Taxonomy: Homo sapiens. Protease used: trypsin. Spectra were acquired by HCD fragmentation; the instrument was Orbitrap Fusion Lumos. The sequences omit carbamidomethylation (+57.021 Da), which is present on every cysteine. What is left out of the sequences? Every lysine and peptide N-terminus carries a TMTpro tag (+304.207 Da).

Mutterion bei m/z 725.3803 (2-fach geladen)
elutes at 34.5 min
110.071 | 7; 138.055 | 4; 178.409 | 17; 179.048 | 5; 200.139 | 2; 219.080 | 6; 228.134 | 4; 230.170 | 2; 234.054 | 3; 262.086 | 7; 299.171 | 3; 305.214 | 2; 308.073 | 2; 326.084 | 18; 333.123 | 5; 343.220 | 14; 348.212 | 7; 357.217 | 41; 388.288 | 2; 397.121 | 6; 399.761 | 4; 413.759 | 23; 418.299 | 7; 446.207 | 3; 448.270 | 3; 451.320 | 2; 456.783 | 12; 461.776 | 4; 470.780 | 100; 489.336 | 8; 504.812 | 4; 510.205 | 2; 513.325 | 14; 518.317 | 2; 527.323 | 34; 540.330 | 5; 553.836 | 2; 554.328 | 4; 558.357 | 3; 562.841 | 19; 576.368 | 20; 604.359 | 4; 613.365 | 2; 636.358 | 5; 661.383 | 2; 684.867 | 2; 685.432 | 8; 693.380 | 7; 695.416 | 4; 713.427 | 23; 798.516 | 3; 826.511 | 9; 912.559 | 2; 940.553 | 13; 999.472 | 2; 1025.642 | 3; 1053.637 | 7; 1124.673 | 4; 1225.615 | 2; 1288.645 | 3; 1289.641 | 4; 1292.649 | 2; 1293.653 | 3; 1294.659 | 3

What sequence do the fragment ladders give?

The precursor at m/z 725.3803, charge 2+, has a neutral mass of 1448.746 Da.

y ladder as read from the C-terminus, with water plus a proton (19.018) as the base:
y1 179.048: +160.030 = C(+57.02)
y2 326.084: +147.036 = M(+15.99)
y3 397.121: +71.037 = A
y4 510.205: +113.084 = L/I
Last y ion to MH+: 939.55 = a gap, left open

Start at 1.007 (a proton) and follow the b series from the N-terminus:
b1 418.299: +417.292 = L/I with the terminal +304.21
b2 489.336: +71.037 = A
b3 576.368: +87.032 = S
b4 713.427: +137.059 = H
b5 826.511: +113.084 = L/I
b6 940.553: +114.042 = N
b7 1053.637: +113.084 = L/I
b8 1124.673: +71.036 = A
Remainder from the last b ion to MH+ minus water: 307.07 = a gap that may be C(+57.02) + M(+15.99) (this step gives no order)

LASHLNLAM[+15.9949]C matches; calculated mass 1448.744 Da. The masses do not tell L from I, so that choice is not read from the ladders.

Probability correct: 99%
Fragment assignments:
110.071	imm H
179.048	y1
200.139	int. LN-CO
219.080	int. AM[+15.9949]
228.134	int. LN
262.086	y2-CH4SO
299.171	int. NLA
305.214	cleaved tag
308.073	y2-H2O
326.084	y2
333.123	y3-CH4SO
397.121	y3
413.759	b5^2
418.299	b1
446.207	y4-CH4SO
461.776	b6-H2O^2
470.780	b6^2
489.336	b2
510.205	y4
518.317	b7-H2O^2
527.323	b7^2
553.836	b8-H2O^2
554.328	b8-NH3^2
558.357	b3-H2O
562.841	b8^2
576.368	b3
636.358	b9^2
685.432	a4
693.380	precursor-CH4SO^2
695.416	b4-H2O
713.427	b4
798.516	a5
826.511	b5
912.559	a6
940.553	b6
1025.642	a7
1053.637	b7
1124.673	b8